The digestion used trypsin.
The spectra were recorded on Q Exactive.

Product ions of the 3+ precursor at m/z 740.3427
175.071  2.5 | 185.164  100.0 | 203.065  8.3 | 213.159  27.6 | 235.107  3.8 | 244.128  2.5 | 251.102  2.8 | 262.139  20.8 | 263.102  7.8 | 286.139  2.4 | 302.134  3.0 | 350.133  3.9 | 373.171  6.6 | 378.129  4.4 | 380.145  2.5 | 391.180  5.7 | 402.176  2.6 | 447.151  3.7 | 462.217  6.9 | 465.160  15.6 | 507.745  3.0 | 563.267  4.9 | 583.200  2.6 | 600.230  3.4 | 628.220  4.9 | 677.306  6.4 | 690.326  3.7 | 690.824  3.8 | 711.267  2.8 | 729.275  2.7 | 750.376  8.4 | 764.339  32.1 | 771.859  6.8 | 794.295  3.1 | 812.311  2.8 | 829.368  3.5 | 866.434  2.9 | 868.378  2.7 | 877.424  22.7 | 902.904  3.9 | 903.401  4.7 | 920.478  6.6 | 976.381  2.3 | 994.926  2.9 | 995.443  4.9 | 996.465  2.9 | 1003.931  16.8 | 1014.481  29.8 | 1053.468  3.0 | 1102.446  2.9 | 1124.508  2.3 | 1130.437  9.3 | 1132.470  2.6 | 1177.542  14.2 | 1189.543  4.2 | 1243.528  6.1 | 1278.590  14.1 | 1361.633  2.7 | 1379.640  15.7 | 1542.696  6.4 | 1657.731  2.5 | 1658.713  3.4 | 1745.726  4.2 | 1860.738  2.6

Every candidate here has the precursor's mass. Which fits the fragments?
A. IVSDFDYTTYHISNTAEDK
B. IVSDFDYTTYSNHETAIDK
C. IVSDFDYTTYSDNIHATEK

It is A, IVSDFDYTTYHISNTAEDK.

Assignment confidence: 0.99
Fragment matches: y_2 (262.139); y_3 (391.180); y_4 (462.217); y_5 (563.267); y_7 (764.339); y_8 (877.424); y_9 (1014.481); y_9++ (507.745); y_10 (1177.542); y_11 (1278.590); y_12 (1379.640); y_12++ (690.326); y_14 (1657.731); y_14++ (829.368); y_15++ (902.904); y_17++ (1003.931); y_18++ (1053.468); b_2 (213.159); b_6 (677.306); b_13 (1542.696); b_13++ (771.859); y_2-H2O (244.128); y_3-H2O (373.171); y_9-H2O (996.465); y_12-H2O (1361.633); y_17-H2O++ (994.926); a_2 (185.164); internal SD-CO (175.071); internal SD (203.065); internal DF-CO (235.107); internal DF (263.102); internal VSD (302.134); internal SDF (350.133); internal DFD (378.129); internal DYT (380.145); internal TYH (402.176); internal SDFD (465.160); y_12++ isotope (690.824); y_15++ isotope (903.401)